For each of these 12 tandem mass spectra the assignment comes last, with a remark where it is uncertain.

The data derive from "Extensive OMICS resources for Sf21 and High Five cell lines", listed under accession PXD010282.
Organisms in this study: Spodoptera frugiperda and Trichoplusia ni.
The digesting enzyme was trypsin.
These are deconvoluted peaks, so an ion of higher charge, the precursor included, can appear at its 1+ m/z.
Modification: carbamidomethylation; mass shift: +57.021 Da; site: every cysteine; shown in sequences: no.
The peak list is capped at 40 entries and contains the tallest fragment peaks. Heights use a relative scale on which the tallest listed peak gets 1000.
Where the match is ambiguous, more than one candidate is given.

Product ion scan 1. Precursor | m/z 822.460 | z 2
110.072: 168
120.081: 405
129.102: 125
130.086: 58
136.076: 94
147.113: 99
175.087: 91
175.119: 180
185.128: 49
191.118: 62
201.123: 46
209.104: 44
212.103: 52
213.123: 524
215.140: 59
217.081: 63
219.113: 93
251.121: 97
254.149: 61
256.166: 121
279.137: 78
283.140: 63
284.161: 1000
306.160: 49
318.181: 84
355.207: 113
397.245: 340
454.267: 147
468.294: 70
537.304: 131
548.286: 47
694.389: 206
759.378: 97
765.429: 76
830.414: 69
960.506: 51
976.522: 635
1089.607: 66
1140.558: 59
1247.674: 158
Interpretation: (fo)-IAALGTLPNAPELHAK
Confidence in the match: 0.90
Alternatives: none
Chemical formula: C74H122N20O22 | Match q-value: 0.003
Annotation:
- 110.072: immonium H
- 129.102: y1-H2O
- 130.086: y1-NH3
- 147.113: y1
- 185.128: a2
- 201.123: y2-NH3
- 209.104: internal HA
- 212.103: internal PN
- 213.123: b2
- 215.140: internal TL
- 256.166: a3
- 283.140: internal PNA
- 284.161: b3
- 355.207: y3
- 397.245: b4
- 454.267: b5
- 468.294: y4
- 537.304: b6-H2O
- 548.286: internal PELHA
- 694.389: y6
- 765.429: y7
- 976.522: y9
- 1089.607: y10
- 1247.674: y12

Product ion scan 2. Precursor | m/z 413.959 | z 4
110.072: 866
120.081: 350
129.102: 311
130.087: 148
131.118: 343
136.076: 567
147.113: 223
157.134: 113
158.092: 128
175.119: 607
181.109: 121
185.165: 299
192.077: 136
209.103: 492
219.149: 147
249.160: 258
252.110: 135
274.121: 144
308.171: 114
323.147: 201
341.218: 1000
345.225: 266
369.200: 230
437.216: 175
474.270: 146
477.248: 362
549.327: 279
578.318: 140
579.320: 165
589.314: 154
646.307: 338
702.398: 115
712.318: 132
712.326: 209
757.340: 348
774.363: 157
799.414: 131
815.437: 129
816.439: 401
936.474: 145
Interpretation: VAHEVTEIQSW(kyn)GHR
Confidence in the match: 0.40
Alternatives: none
Annotation:
- 110.072: immonium H
- 158.092: y1-NH3
- 175.119: y1
- 308.171: b3
- 369.200: y3
- 437.216: b4
- 646.307: y5
- 757.340: y6-NH3
- 774.363: y6

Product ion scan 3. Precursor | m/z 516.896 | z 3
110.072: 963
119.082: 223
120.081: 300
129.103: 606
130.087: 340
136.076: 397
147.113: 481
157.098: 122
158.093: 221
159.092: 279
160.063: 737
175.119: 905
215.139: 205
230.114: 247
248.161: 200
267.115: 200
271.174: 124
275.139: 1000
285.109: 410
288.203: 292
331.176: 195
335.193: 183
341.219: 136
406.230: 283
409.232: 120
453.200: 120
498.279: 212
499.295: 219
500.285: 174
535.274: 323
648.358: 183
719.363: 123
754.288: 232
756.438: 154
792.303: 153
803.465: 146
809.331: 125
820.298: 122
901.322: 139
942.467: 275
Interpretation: SGWHGDNM(ox)LEASTK
Confidence in the match: 0.98
Alternatives: none
Chemical formula: C64H97N19O24S | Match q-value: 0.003
Annotation:
- 110.072: immonium H
- 129.103: y1-H2O
- 130.087: y1-NH3
- 147.113: y1
- 159.092: y3-H2O++
- 248.161: y2
- 335.193: y3
- 406.230: y4
- 535.274: y5
- 648.358: y6
- 754.288: b7
- 901.322: b8

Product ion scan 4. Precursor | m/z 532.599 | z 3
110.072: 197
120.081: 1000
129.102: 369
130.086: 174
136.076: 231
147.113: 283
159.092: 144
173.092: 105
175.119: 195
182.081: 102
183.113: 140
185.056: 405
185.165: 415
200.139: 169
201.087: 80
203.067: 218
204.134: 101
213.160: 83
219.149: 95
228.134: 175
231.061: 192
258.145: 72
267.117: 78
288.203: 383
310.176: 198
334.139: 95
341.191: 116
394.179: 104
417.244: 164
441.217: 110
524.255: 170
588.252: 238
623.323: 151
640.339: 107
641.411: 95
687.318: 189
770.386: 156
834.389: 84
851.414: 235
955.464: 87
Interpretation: ININ(deam)GQWEGELHGK
Confidence in the match: 0.75
Alternatives: none
Annotation:
- 110.072: immonium H
- 129.102: y1-H2O
- 130.086: y1-NH3
- 147.113: y1
- 159.092: immonium W
- 200.139: a2
- 204.134: y2
- 228.134: b2
- 341.191: y3
- 640.339: y6
- 955.464: y8

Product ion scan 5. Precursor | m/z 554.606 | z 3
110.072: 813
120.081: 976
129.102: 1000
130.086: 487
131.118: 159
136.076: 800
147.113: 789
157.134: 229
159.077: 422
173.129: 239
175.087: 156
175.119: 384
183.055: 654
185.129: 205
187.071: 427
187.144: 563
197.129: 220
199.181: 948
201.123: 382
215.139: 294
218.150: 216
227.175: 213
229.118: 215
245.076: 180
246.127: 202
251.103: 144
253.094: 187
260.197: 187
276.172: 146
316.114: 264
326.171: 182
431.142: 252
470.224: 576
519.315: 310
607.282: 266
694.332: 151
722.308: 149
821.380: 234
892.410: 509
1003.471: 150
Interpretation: LLDAEDIAVDHPD(-h2o)EK
Confidence in the match: 0.65
Alternatives: LLDAEDIAVDHPDE(-h2o)K [0.20]
Annotation (best match):
- 110.072: immonium H
- 129.102: y1-H2O
- 130.086: y1-NH3
- 147.113: y1
- 199.181: a2
- 227.175: b2
- 316.114: internal DAE
- 431.142: internal DAED
- 470.224: y4
- 607.282: y5
- 722.308: y6
- 821.380: y7
- 892.410: y8

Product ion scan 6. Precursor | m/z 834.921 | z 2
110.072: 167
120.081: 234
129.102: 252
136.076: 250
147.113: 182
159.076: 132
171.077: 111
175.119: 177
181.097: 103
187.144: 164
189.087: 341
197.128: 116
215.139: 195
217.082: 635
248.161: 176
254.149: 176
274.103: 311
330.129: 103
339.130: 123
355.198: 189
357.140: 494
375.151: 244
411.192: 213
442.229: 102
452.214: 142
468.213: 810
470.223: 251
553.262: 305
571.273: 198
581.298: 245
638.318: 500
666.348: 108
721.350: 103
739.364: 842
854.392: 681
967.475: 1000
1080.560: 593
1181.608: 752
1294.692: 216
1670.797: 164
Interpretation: SEGTLTIIDTGIGM(diox)TK
Confidence in the match: 0.90
Alternatives: none
Chemical formula: C69H121N17O28S | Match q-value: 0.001
Annotation:
- 129.102: y1-H2O
- 147.113: y1
- 159.076: internal GT
- 187.144: internal TL-CO
- 189.087: a2
- 197.128: internal TL-H2O
- 215.139: internal TL
- 217.082: b2
- 248.161: y2
- 274.103: b3
- 357.140: b4-H2O
- 375.151: b4
- 411.192: y3
- 468.213: y4
- 470.223: b5-H2O
- 571.273: b6-H2O
- 581.298: y5
- 638.318: y6
- 721.350: y7-H2O
- 739.364: y7
- 854.392: y8
- 967.475: y9
- 1080.560: y10
- 1181.608: y11
- 1294.692: y12

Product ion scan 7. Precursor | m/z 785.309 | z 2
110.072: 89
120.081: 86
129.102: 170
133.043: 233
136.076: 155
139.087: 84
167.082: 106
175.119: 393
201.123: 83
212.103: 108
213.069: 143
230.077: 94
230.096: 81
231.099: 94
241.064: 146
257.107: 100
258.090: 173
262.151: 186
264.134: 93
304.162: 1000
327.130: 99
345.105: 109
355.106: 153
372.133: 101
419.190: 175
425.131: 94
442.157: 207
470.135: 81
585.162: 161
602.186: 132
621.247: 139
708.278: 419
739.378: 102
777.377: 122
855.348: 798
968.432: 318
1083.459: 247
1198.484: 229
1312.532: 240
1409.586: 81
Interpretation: CPNDDIFSSDDER
Confidence in the match: 0.85
Alternatives: CPNDDIFSSDEDR [0.15]
Chemical formula: C62H92N18O28S | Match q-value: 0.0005
Annotation (best match):
- 120.081: immonium F
- 133.043: a1
- 175.119: y1
- 212.103: internal PN
- 230.077: internal ND
- 230.096: a2
- 258.090: b2
- 304.162: y2
- 327.130: internal PND
- 345.105: internal NDD
- 355.106: b3-NH3
- 372.133: b3
- 419.190: y3
- 442.157: internal PNDD
- 470.135: b4-NH3
- 585.162: b5-NH3
- 602.186: b5
- 621.247: y5
- 708.278: y6
- 855.348: y7
- 968.432: y8
- 1083.459: y9
- 1198.484: y10
- 1312.532: y11
- 1409.586: y12

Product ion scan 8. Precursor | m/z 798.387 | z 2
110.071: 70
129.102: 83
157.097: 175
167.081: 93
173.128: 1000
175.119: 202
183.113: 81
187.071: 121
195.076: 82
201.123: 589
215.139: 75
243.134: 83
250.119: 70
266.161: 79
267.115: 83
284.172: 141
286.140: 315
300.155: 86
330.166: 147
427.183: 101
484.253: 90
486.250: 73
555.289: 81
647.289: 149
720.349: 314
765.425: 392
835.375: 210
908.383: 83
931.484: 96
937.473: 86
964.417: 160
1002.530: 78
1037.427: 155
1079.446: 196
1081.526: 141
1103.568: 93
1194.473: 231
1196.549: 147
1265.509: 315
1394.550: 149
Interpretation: VGELDGSGDPLAAEHK as its M+1 isotope
Confidence in the match: 0.99
Alternatives: none
Chemical formula: C67H107N19O26 | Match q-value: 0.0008
Annotation:
- 110.071: immonium H
- 129.102: a2
- 157.097: b2
- 266.161: y2-H2O
- 284.172: y2
- 286.140: b3
- 300.155: internal GEL
- 484.253: y4
- 555.289: y5
- 765.425: y7
- 937.473: y9
- 1081.526: y11
- 1196.549: y12

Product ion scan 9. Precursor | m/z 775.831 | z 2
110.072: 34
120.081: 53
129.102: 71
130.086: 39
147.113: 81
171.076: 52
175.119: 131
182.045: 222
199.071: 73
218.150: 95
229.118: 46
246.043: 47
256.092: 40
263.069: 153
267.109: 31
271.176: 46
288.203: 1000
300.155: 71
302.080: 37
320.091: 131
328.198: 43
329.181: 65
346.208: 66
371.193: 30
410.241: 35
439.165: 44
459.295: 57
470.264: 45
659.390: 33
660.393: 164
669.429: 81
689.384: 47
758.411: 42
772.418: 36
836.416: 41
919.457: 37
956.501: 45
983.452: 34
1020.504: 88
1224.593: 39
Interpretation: DM(ox)GFTM(diox)MTEIQAK
Confidence in the match: 0.55
Alternatives: DM(ox)GFTMM(diox)TEIQAK [0.35]
Annotation (best match):
- 120.081: immonium F
- 129.102: y1-H2O
- 130.086: y1-NH3
- 147.113: y1
- 199.071: b2-CH4SO
- 218.150: y2
- 256.092: b3-CH4SO
- 263.069: b2
- 302.080: b3-H2O
- 320.091: b3
- 328.198: y3-H2O
- 329.181: y3-NH3
- 346.208: y3
- 371.193: internal EIQ
- 459.295: y4
- 689.384: y6
- 983.452: y8

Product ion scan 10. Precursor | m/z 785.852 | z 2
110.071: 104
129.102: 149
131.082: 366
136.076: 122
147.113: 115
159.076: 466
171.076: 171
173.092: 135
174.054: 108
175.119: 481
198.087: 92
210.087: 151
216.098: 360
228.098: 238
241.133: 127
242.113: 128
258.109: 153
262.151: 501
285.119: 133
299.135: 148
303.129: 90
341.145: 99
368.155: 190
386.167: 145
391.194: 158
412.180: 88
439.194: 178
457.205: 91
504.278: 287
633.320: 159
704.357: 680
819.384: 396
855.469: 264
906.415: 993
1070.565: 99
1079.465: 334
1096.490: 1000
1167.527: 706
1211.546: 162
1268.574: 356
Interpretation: SAGSTAW(kyn)SDAELESR
Confidence in the match: 0.90
Alternatives: none
Chemical formula: C63H99N19O28 | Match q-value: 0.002
Annotation:
- 131.082: a2
- 159.076: b2
- 173.092: internal TA
- 175.119: y1
- 198.087: b3-H2O
- 216.098: b3
- 262.151: y2
- 285.119: b4-H2O
- 303.129: b4
- 386.167: b5-H2O
- 391.194: y3
- 457.205: b6-H2O
- 504.278: y4
- 633.320: y5
- 704.357: y6
- 819.384: y7
- 906.415: y8
- 1079.465: y9-NH3
- 1096.490: y9
- 1167.527: y10
- 1268.574: y11

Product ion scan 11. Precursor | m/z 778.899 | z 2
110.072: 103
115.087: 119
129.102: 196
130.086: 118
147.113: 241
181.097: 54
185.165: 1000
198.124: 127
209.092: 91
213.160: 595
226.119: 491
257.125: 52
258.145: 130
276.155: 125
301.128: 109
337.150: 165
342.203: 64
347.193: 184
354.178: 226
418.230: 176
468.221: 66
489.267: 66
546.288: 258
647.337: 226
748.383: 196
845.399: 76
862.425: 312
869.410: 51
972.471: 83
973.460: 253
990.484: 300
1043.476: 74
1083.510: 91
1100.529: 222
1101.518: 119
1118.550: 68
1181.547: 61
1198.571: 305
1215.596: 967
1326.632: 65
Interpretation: VIEPQQNTTGAAAEK
Confidence in the match: 0.99
Alternatives: none
Chemical formula: C65H109N19O25 | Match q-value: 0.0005
Annotation:
- 129.102: y1-H2O
- 130.086: y1-NH3
- 147.113: y1
- 185.165: a2
- 198.124: internal PQ-CO
- 213.160: b2
- 226.119: internal PQ
- 257.125: internal QQ
- 258.145: y2-H2O
- 276.155: y2
- 342.203: b3
- 347.193: y3
- 354.178: internal PQQ
- 418.230: y4
- 468.221: internal PQQN
- 489.267: y5
- 546.288: y6
- 647.337: y7
- 748.383: y8
- 845.399: y9-NH3
- 862.425: y9
- 972.471: y10-H2O
- 973.460: y10-NH3
- 990.484: y10
- 1100.529: y11-H2O
- 1101.518: y11-NH3
- 1118.550: y11
- 1198.571: y12-NH3
- 1215.596: y12
- 1326.632: y13-H2O

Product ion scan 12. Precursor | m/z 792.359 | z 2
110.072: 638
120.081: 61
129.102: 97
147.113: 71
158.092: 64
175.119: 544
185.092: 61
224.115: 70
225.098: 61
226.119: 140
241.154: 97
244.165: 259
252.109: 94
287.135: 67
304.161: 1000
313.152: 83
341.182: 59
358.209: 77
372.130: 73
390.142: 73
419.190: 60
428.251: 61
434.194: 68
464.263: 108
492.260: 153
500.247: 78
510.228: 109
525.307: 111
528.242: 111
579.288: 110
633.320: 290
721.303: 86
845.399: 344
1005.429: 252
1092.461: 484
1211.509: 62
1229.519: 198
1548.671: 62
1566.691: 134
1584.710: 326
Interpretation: (fo)-VINHSCPDTIDER
Confidence in the match: 0.90
Alternatives: none
Chemical formula: C64H102N20O25S | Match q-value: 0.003
Annotation:
- 110.072: immonium H
- 158.092: y1-NH3
- 175.119: y1
- 224.115: internal NH-CO
- 225.098: internal HS
- 241.154: b2
- 252.109: internal NH
- 287.135: y2-NH3
- 304.161: y2
- 419.190: y3
- 464.263: a4
- 492.260: b4
- 579.288: b5
- 633.320: y5
- 721.303: b6-H2O
- 845.399: y7
- 1005.429: y8
- 1092.461: y9
- 1211.509: y10-H2O
- 1229.519: y10